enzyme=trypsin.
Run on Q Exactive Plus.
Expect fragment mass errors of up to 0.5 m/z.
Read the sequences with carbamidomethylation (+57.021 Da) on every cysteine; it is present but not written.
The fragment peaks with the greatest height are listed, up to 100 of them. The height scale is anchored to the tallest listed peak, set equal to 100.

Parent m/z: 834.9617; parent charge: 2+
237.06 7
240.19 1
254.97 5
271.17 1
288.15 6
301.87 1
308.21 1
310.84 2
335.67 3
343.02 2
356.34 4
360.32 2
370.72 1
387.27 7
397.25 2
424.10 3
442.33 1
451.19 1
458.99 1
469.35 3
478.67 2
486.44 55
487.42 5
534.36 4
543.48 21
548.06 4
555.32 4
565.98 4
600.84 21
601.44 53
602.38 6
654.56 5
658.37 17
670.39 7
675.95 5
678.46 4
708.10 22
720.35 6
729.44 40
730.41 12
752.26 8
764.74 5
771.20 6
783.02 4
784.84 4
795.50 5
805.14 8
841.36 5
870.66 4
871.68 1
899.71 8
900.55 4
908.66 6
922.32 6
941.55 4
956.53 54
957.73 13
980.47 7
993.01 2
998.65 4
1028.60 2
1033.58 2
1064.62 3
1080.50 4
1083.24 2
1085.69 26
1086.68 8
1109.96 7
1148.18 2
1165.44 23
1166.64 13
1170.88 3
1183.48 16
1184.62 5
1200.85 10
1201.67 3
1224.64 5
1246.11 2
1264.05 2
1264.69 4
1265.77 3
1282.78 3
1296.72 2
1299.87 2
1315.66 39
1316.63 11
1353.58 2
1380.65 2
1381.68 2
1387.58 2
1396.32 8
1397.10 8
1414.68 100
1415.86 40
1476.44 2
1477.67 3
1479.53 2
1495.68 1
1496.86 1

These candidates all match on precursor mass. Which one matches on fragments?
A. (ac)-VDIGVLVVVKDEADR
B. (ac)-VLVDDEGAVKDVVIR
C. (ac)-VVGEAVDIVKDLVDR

Choose B, (ac)-VLVDDEGAVKDVVIR.

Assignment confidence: 85%
Peak labels: 237.06 b2-H2O+; 288.15 y2+; 387.27 y3+; 486.44 y4+; 487.42 y4+ 13C; 543.48 y10++; 600.84 y11++; 601.44 y5+; 602.38 y5+ 13C; 658.37 y12++; 708.10 y13++; 729.44 y6+; 730.41 y6+ 13C; 752.26 b7-H2O+; 841.36 b8+; 899.71 y8+; 900.55 y8+ 13C; 922.32 b9-H2O+; 956.53 y9+; 1085.69 y10+; 1086.68 y10+ 13C; 1165.44 b11-H2O+; 1183.48 b11+; 1184.62 b11+ 13C; 1200.85 y11+; 1201.67 y11+ 13C; 1264.69 b12-H2O+; 1282.78 b12+; 1315.66 y12+; 1316.63 y12+ 13C; 1381.68 b13+; 1414.68 y13+; 1415.86 y13+ 13C; 1477.67 b14-NH3+